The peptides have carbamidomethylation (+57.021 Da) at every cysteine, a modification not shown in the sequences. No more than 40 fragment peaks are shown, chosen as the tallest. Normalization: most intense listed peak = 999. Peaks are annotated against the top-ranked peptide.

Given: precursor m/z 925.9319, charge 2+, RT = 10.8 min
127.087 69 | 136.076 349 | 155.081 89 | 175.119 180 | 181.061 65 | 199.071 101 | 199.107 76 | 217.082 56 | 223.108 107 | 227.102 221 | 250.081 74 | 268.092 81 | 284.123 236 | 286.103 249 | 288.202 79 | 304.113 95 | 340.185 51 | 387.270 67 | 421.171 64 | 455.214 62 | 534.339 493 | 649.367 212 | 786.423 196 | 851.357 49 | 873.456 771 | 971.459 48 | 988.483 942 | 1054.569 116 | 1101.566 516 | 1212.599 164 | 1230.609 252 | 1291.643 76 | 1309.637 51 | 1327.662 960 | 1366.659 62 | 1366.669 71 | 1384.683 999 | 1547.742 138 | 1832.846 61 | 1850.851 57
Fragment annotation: 175.119 -> y1 +R, 288.202 -> y2 +L, 387.270 -> y3 +V, 534.339 -> y4 +F, 649.367 -> y5 +D, 786.423 -> y6 +H, 873.456 -> y7 +S, 988.483 -> y8 +D, 1101.566 -> y9 +I, 1230.609 -> y10 +E, 1327.662 -> y11 +P, 1384.683 -> y12 +G, 1547.742 -> y13 +Y, 217.082 -> b2 +ES, 304.113 -> b3 +S, 971.459 -> y8-NH3, 1212.599 -> y10-H2O, 1366.669 -> y12-H2O, 199.071 -> b2-H2O, 286.103 -> b3-H2O, 1850.851 -> precursor, 127.087 -> internal GP-CO, 155.081 -> internal GP, 199.107 -> internal PE-CO, 227.102 -> internal PE, 284.123 -> internal GPE, 340.185 -> internal PEI, 455.214 -> internal PEID, 136.076 -> immonium Y
Match: ESSYGPEIDSHDFVLR 99%
Modified residues: none
Chemical formula: C81H119N21O29
Explained intensity: 91%
Bond coverage: 14 of 15
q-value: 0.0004
Measured neutral mass: 1849.849 Da

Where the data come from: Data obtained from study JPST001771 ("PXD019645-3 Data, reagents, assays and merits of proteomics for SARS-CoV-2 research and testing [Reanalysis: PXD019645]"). Recorded for this sample: material: cells. The proteins underwent trypsin digestion. MS used: Orbitrap Fusion Lumos.